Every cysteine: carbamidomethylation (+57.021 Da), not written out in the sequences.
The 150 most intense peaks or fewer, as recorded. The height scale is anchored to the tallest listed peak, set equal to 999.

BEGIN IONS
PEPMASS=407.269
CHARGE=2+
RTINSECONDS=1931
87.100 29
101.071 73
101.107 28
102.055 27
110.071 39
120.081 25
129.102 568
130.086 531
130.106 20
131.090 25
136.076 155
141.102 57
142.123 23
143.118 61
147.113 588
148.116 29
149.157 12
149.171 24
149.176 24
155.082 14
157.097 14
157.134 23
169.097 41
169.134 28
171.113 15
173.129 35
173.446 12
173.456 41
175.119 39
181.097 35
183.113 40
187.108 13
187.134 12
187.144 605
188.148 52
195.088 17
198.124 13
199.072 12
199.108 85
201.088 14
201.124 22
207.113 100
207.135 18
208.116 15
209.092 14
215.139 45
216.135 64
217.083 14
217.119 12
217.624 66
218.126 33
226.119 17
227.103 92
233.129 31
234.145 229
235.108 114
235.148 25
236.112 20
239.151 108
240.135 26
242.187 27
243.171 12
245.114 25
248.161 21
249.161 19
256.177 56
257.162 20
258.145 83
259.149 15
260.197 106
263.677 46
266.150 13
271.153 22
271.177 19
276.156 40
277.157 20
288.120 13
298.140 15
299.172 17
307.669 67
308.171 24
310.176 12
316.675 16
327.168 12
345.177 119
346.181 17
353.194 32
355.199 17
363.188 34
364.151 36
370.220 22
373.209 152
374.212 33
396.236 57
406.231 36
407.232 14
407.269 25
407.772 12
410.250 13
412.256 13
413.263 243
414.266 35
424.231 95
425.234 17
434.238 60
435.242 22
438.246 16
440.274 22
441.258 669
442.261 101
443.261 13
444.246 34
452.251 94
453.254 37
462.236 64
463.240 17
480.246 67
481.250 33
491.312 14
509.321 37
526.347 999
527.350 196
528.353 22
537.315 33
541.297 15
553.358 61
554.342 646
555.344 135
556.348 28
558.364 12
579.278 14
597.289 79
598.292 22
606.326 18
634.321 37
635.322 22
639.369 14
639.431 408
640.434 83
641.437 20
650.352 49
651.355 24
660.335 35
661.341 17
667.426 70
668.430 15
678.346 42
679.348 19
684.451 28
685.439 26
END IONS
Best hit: VRGGAILK (firm, 98%)
Molecular formula: C36H68N12O9; Monoisotopic mass: 812.5232 Da; Bond coverage: 5 of 7; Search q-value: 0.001; Protein match: Transcriptional regulator, DeoR family (lacR, D5RB96); Organism: Fusobacterium nucleatum; Precursor neutral mass: 812.523 Da
Matched peaks: {"101.107": "imm K", "129.102": "y_1-H2O+", "130.086": "y_1-NH3+", "130.106": "y_1-H2O+ M+1", "131.090": "y_1-NH3+ M+1", "147.113": "y_1+", "148.116": "y_1+ M+1", "239.151": "b_2-NH3+", "242.187": "y_2-H2O+", "243.171": "y_2-NH3+", "256.177": "b_2+", "260.197": "y_2+", "271.153": "int RGG", "299.172": "int GGAI", "353.194": "b_4-NH3+", "370.220": "b_4+", "407.269": "p++", "407.772": "p++ M+1", "413.263": "a_5+", "414.266": "a_5+ M+1", "424.231": "b_5-NH3+", "425.234": "b_5-NH3+ M+1", "441.258": "b_5+", "442.261": "b_5+ M+1", "443.261": "b_5+ M+2", "526.347": "a_6+", "527.350": "a_6+ M+1", "528.353": "a_6+ M+2", "537.315": "b_6-NH3+", "554.342": "b_6+", "555.344": "b_6+ M+1", "556.348": "b_6+ M+2", "558.364": "y_6+", "639.431": "a_7+", "640.434": "a_7+ M+1", "641.437": "a_7+ M+2", "667.426": "b_7+", "668.430": "b_7+ M+1"}

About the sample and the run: The sample comes from Fusobacterium nucleatum subsp. nucleatum ATCC 23726. The digest was prepared with trypsin. Spectra were acquired by HCD fragmentation; the instrument was Orbitrap Fusion.